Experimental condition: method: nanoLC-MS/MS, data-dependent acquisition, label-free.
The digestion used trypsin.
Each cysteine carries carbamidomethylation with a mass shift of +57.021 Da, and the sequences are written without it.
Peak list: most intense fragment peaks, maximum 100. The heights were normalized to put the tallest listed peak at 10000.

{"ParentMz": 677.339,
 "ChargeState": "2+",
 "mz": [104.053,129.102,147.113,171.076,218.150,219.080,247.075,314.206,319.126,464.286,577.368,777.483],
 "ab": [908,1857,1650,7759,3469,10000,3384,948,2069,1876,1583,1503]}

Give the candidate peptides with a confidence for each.
DMDSQSILFVAK, 0.99

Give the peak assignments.
147.113 (y1+), 218.150 (y2+), 464.286 (y4+), 577.368 (y5+), 777.483 (y7+), 247.075 (b2+), 129.102 (y1-H2O+), 219.080 (a2+), 314.206 (SIL internal), 104.053 (M immonium)